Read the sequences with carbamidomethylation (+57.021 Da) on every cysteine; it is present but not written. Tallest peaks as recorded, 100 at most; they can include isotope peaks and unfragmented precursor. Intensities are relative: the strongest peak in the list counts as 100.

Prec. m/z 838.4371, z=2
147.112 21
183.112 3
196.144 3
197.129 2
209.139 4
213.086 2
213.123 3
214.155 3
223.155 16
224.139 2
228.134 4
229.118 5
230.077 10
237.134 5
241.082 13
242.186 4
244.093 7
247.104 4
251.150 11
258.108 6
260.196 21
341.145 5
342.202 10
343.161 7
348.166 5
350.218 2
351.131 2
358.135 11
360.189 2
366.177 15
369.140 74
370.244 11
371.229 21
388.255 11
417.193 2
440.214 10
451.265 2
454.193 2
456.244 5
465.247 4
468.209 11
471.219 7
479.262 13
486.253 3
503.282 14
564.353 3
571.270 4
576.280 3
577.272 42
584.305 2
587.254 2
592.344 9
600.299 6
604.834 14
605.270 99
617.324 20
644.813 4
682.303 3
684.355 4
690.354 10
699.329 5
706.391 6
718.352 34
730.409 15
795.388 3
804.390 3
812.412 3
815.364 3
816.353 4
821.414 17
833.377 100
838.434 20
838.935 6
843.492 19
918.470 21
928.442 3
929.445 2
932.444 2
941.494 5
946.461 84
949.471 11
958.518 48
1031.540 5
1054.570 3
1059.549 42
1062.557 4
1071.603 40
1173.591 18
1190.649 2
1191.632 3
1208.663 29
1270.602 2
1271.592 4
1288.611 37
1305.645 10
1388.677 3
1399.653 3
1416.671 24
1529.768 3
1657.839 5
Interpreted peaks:
  147.112 y1
  260.196 y2
  388.255 y3
  503.282 y4
  617.324 y5
  730.409 y6
  843.492 y7
  958.518 y8
  1071.603 y9
  1208.663 y10
  604.834 y10^2+
  241.082 b2
  369.140 b3
  468.209 b4
  605.270 b5
  718.352 b6
  833.377 b7
  417.193 b7^2+
  946.461 b8
  1059.549 b9
  1173.591 b10
  1288.611 b11
  644.813 b11^2+
  1416.671 b12
  1529.768 b13
  242.186 y2-18
  370.244 y3-18
  371.229 y3-17
  486.253 y4-17
  600.299 y5-17
  941.494 y8-17
  1054.570 y9-17
  1190.649 y10-18
  1191.632 y10-17
  351.131 b3-18
  587.254 b5-18
  815.364 b7-18
  816.353 b7-17
  1270.602 b11-18
  1271.592 b11-17
  1399.653 b12-17
  213.086 a2
  341.145 a3
  440.214 a4
  577.272 a5
  690.354 a6
  918.470 a8
  1388.677 a12
  838.434 precursor^2+
  209.139 int. VH-28
  223.155 int. HI-28
  228.134 int. QV
  229.118 int. ID
  230.077 int. ND
  237.134 int. VH
  244.093 int. DQ
  251.150 int. HI
  258.108 int. EQ
  342.202 int. IDL
  343.161 int. LND
  350.218 int. VHI
  358.135 int. NDQ
  366.177 int. HID
  456.244 int. DLLN
  465.247 int. VHID
  471.219 int. LNDQ
  479.262 int. HIDL
  838.935 precursor^2+ isotope
Shortlist: {"[-17.0265]-QEQVHIDLLNDQLK": "near certain"}
Precursor mass error: +1.2 ppm; Intensity explained: 89%; Bond coverage: 12 of 13; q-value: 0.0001; Precursor neutral mass: 1674.860 Da; Stretches of unproven order: Q1-E2

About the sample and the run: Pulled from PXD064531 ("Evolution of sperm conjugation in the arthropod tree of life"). The proteins underwent trypsin digestion. Acquired on Orbitrap Fusion Lumos.